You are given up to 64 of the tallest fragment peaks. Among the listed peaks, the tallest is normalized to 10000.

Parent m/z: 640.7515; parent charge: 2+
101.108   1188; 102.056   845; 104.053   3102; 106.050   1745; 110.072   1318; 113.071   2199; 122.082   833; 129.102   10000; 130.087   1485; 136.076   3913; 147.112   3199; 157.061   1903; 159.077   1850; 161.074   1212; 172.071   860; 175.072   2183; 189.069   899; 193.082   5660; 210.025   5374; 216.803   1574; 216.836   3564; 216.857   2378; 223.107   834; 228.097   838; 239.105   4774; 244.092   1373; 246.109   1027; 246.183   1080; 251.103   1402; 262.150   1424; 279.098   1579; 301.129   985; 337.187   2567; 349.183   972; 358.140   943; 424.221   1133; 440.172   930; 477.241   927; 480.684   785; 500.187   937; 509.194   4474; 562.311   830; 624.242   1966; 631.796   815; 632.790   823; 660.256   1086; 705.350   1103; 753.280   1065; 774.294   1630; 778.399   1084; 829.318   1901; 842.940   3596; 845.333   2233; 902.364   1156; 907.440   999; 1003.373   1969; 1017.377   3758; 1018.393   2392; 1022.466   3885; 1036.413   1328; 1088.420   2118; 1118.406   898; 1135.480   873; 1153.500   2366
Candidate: GMGGHGYGGAGDASS [very strong, 99%]
Mods: none
Molecular formula: C50H73N17O21S
Theoretical neutral mass: 1279.4888 Da
Matched intensity: 32%
Bonds covered: 9 of 14
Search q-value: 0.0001
Protein: Heterogeneous nuclear ribonucleoprotein H3 (HNRNPH3, P31942)
Protein's organism: Homo sapiens
Observed mass: 1279.488 Da
Termini: one end was not made by the enzyme
Peaks accounted for: 104.053 immonium M | 106.050 y1 | 110.072 immonium H | 136.076 immonium Y | 161.074 a2 | 175.072 y2-H2O | 189.069 b2 | 193.082 y2 | 244.092 int(AGD) | 246.109 y3-H2O | 440.172 b5 | 500.187 b12-H2O 2+ | 509.194 b12 2+ | 660.256 b7 | 774.294 b9 | 845.333 b10 | 902.364 b11 | 1017.377 b12 | 1088.420 b13

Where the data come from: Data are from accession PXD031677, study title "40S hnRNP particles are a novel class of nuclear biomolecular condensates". Species: Homo sapiens. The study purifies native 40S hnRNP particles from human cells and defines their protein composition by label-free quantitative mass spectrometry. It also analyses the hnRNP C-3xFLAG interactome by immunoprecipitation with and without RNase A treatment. Cleaved with trypsin.